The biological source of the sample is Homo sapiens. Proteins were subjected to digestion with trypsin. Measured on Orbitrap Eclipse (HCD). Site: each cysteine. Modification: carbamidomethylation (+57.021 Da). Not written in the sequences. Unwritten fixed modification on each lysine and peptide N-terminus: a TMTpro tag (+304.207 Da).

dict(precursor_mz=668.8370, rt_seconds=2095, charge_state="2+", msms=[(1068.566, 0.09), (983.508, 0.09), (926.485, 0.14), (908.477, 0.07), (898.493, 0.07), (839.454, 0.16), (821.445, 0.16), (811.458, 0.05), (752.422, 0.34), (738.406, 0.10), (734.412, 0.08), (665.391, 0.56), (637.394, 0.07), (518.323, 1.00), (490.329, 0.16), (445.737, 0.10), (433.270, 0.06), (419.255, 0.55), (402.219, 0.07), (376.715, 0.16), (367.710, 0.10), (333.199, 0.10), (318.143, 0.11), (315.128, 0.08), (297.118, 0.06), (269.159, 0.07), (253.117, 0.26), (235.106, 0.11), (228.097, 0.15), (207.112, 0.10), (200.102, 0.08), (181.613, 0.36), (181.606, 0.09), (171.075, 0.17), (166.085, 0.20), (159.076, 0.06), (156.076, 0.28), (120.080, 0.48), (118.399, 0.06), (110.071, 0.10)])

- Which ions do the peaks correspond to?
    166.085 y1 +F
  253.117 y2 +S
  419.255 b1 +N
  518.323 b2 +V
  665.391 b3 +F
  752.422 b4 +S
  839.454 b5 +S
  926.485 b6 +S
  983.508 b7 +G
  235.106 y2-H2O
  734.412 b4-H2O
  821.445 b5-H2O
  908.477 b6-H2O
  490.329 a2
  637.394 a3
  811.458 a5
  898.493 a6
  159.076 GT internal
  120.080 immonium F

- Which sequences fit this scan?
  NVFSSSGTSF
Reliability: near certain, 99%